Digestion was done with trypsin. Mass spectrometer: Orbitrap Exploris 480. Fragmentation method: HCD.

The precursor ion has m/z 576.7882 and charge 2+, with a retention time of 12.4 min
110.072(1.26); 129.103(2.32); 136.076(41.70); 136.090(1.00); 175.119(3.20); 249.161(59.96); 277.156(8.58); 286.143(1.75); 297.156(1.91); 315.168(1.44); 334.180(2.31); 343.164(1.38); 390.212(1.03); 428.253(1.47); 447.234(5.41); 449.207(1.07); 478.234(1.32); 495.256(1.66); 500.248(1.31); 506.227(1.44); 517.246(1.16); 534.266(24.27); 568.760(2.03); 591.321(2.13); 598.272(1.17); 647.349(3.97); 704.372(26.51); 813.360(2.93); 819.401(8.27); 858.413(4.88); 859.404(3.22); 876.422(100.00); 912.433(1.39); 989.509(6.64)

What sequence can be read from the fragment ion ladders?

The precursor at m/z 576.7882 with charge 2+ has a neutral mass of 1151.562 Da.

y series from the C-terminal end, starting value H2O + H+ (19.018):
y1 175.119: +156.101 = R
y3 390.212: +215.093 = a gap that could be N + T, or Q + S
y4 447.234: +57.022 = G
y5 534.266: +87.032 = S
y6 647.349: +113.083 = L/I
y7 704.372: +57.023 = G
y8 819.401: +115.029 = D
y9 876.422: +57.021 = G
y10 989.509: +113.087 = L/I
What is left from the last y ion to MH+: 163.06 = Y

Starting from a proton (1.007), the b series reads from the N-terminus:
b2 277.156: +276.149 = a gap that could be L/I + Y
b3 334.180: +57.024 = G
b4 449.207: +115.027 = D
b5 506.227: +57.020 = G

These singly charged ions give only part of the sequence: YLGDGLSG[gap 215.093]R. L is written for L/I.

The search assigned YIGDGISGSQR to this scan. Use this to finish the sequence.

Gap 215.093 -> SQ (215.091)
The whole peptide comes to 1151.557 Da, against 1151.562 measured.

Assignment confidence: confident
What each peak is: 876.422 y9, 249.161 a2, 136.076 immonium Y, 704.372 y7, 534.266 y5, 277.156 b2, 819.401 y8, 989.509 y10, 447.234 y4, 858.413 y9-H2O, 647.349 y6, 175.119 y1, 334.180 b3, 286.143 int. IGD, 495.256 y10²⁺, 315.168 int. GISG, 506.227 b5, 343.164 int. IGDG, 478.234 a5, 449.207 b4, 390.212 y3